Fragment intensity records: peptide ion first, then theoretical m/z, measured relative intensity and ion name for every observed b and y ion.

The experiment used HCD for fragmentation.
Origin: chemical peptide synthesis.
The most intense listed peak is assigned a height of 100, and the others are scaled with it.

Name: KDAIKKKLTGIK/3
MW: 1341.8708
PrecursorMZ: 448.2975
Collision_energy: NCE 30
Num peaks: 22
147.1128 38 y1
244.1292 5 b2
315.1663 3 b3
317.2183 3 y3
330.2262 9 y6^2
342.7238 5 b6^2
394.2737 12 y7^2
418.2660 12 y4
428.2504 5 b4
458.3211 8 y8^2
463.3133 4 b8^2
514.8632 4 y9^2
531.3501 23 y5
542.3478 5 b10^2
550.3817 27 y10^2
556.3453 7 b5
598.8899 25 b11^2
607.8952 100 y11^2
659.4450 20 y6
684.4403 4 b6
787.5400 13 y7
915.6349 4 y8

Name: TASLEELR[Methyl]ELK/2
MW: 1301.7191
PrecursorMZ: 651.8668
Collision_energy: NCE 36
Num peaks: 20
147.1128 22 y1
173.0921 67 b2
260.1241 36 b3
260.1969 18 y2
373.2082 1 b4
389.2395 2 y3
401.2451 1 y6^2
465.7664 11 y7^2
522.3084 15 y8^2
559.3562 15 y4
565.8244 38 y9^2
601.3430 14 y10^2
672.4403 36 y5
801.4828 51 y6
914.4942 5 b8
930.5255 100 y7
1043.6095 38 y8
1130.6416 73 y9
1156.6208 7 b10
1201.6787 4 y10

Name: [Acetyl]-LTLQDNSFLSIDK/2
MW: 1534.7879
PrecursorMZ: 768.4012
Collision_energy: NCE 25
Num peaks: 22
147.1128 14 y1
257.1496 77 b2
262.1397 47 y2
370.2336 40 b3
375.2238 18 y3
462.2558 72 y4
498.2922 7 b4
575.3399 20 y5
583.7880 35 y10^2
613.3192 6 b5
640.3301 32 y11^2
690.8539 33 y12^2
722.4083 18 y6
727.3621 8 b6
809.4404 20 y7
814.3941 16 b7
923.4833 25 y8
1038.5103 100 y9
1074.5466 5 b9
1166.5688 99 y10
1279.6528 17 y11
1380.7006 4 y12

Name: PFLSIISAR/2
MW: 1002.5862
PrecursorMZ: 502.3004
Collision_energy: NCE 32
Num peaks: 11
175.1190 10 y1
245.1284 88 b2
246.1561 2 y2
333.1881 9 y3
358.2125 13 b3
445.2445 6 b4
446.2722 25 y4
559.3562 20 y5
646.3882 85 y6
759.4723 100 y7
906.5407 44 y8

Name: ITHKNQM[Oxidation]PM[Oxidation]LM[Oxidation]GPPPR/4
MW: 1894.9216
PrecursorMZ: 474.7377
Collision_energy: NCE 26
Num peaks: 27
175.1190 7 y1
215.1390 6 b2
233.6423 19 y4^2
262.1530 4 y5^2
272.1717 6 y2
322.8324 1 b8^3
335.6707 5 y6^2
352.1979 4 b3
369.2245 55 y3
371.8442 19 b9^3
409.5388 2 b10^3
435.2185 2 b7^2
458.5507 9 b11^3
465.7304 6 y8^2
466.2773 44 y4
477.5578 3 b12^3
483.7449 8 b8^2
514.2568 7 y9^2
523.2987 100 y5
557.2626 66 b9^2
561.2706 9 y14^3
594.9531 6 y15^3
613.8046 65 b10^2
670.3341 8 y6
687.3223 2 b11^2
715.8331 15 b12^2
869.4298 4 b7

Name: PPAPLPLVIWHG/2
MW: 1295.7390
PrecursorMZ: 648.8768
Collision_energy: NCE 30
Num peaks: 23
195.1128 12 b2
213.0982 100 y2
266.1499 36 b3
363.2027 4 b4
399.1775 33 y3
411.2371 15 y7^2
467.7791 2 y8^2
476.2867 25 b5
512.2616 13 y4
516.3055 16 y9^2
551.8240 7 y10^2
600.3504 19 y11^2
611.3608 22 b11^2
686.4236 12 b7
724.4141 2 y6
785.4920 35 b8
821.4669 37 y7
898.5760 54 b9
934.5509 3 y8
1031.6036 27 y9
1084.6554 38 b10
1102.6407 9 y10
1199.6935 11 y11

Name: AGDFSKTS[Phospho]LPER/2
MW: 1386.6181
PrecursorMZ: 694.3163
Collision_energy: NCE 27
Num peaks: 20
129.0659 5 b2
175.1190 31 y1
244.0928 49 b3
304.1616 6 y2
391.1612 16 b4
401.2143 100 y3
455.7233 7 y7^2
478.1932 21 b5
499.2393 11 y8^2
514.2984 47 y4
572.7736 46 y9^2
606.2882 17 b6
630.2870 30 y10^2
658.7977 12 y11^2
681.2968 18 y5
707.3359 29 b7
782.3444 23 y6
910.4394 17 y7
987.4183 11 b9
997.4714 34 y8

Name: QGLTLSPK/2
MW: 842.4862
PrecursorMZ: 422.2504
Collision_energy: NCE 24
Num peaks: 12
147.1128 9 y1
186.0873 7 b2
244.1656 53 y2
273.1683 9 y5^2
299.1714 7 b3
329.7103 8 y6^2
331.1976 100 y3
444.2816 49 y4
545.3293 77 y5
658.4134 19 y6
697.3879 3 b7
715.4349 19 y7